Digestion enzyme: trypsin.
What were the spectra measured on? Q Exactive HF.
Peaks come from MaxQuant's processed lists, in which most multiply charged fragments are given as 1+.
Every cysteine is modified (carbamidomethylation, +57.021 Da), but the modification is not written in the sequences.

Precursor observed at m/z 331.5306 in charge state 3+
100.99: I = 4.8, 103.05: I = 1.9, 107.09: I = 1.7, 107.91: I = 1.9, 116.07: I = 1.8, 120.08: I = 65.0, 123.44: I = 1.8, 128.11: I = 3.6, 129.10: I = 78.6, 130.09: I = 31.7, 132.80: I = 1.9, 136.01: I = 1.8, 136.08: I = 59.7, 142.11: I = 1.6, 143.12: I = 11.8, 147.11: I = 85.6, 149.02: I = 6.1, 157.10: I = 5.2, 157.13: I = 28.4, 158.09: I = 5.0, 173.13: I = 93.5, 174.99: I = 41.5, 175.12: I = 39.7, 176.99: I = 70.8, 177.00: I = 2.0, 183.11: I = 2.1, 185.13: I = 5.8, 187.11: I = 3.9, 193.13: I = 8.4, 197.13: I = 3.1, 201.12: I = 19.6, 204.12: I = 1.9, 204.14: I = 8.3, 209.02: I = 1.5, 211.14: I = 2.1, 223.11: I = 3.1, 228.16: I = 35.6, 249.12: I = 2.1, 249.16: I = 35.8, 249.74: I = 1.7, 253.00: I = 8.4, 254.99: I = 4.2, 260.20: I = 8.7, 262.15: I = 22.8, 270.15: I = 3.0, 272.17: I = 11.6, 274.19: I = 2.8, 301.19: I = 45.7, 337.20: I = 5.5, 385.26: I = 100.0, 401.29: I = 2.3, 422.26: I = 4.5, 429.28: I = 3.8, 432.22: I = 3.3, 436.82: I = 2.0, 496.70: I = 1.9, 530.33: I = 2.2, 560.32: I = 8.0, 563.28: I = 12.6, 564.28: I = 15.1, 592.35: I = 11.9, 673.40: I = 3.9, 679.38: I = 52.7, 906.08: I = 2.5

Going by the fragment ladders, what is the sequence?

Precursor (3+) at m/z 331.5306: neutral mass 991.570 Da.

The y series goes from the C-terminus, and its starting value is water plus a proton (19.018):
y1 147.11: +128.09 = K
y2 204.14: +57.03 = G
y3 301.19: +97.05 = P
y4 429.28: +128.09 = K
y5 592.35: +163.07 = Y
y6 679.38: +87.03 = S
Step from the last y ion to MH+: 313.20 = an unread stretch

That gives <313.20>SYKPGK; these steps do not settle the rest.

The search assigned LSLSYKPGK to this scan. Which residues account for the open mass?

313.20 Da is LSL, whose residues add up to 313.200.
The whole peptide comes to 991.570 Da, against 991.570 measured.

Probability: 0.99
Fragment matches:
  147.11 y1
  204.14 y2
  301.19 y3
  429.28 y4
  592.35 y5
  679.38 y6
  201.12 b2
  129.10 y1-H2O
  130.09 y1-NH3
  187.11 y2-NH3
  183.11 b2-H2O
  173.13 a2
  136.08 imm(Y)